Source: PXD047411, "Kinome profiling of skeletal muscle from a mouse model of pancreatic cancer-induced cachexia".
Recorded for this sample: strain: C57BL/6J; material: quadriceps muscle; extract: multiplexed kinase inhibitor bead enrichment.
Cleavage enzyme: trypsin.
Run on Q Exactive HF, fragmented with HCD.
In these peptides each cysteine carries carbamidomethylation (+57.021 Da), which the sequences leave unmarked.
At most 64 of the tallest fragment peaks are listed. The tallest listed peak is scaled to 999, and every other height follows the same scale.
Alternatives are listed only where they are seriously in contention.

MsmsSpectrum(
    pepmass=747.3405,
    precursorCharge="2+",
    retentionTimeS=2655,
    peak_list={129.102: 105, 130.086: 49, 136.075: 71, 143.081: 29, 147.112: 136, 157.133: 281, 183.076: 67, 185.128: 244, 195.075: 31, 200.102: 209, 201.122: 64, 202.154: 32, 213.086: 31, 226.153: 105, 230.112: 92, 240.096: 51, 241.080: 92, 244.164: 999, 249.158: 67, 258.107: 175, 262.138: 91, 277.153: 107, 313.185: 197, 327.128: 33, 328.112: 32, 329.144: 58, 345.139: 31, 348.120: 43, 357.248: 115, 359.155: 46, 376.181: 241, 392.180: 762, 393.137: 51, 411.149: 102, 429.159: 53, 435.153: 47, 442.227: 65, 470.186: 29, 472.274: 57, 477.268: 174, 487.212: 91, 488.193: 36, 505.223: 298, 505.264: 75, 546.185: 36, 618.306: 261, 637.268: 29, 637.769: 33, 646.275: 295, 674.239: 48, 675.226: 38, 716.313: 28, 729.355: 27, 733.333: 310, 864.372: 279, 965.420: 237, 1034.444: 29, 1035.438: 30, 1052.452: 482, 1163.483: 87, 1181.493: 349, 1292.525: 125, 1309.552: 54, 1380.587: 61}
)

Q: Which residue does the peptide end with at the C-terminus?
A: K, lysine.

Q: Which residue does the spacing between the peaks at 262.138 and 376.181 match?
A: Here the gap is 114.043, a match for asparagine (N) with its residue mass of 114.043.

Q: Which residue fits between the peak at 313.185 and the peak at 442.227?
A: The spacing of 129.042 matches glutamate (E), whose residue mass is 129.043.

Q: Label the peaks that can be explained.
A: y9 = 1052.452, y10 = 1181.493, y6 = 733.333, y4 = 505.223, y11-H2O²⁺ = 646.275, a2 = 157.133, y7 = 864.372, y5 = 618.306, b2 = 185.128, y3 = 376.181, y8 = 965.420, int AQ = 200.102, b3 = 313.185, int QE = 258.107, y1 = 147.112, y11-NH3 = 1292.525, y1-H2O = 129.102, int QE-CO = 230.112, y2 = 262.138, y4-H2O = 487.212, y10-H2O = 1163.483, b4 = 442.227, y12 = 1380.587, int AQE = 329.144, y11 = 1309.552, int QE-H2O = 240.096, y1-NH3 = 130.086, int STMD = 435.153, y3-NH3 = 359.155, int TMD = 348.120, y4-NH3 = 488.193, int QES-H2O = 327.128, int QES = 345.139, y9-H2O = 1034.444, y6-NH3 = 716.313

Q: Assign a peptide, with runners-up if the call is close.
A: LAQESTMDIENDK, almost certain

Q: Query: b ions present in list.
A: b2, b3 and b4.

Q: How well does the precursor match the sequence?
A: The calculated m/z is 747.3430, so the error is -3.4 ppm.

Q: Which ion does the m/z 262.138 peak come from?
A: The peak at m/z 262.138 comes from y2, that is, the last 2 residues (DK), charge 1+.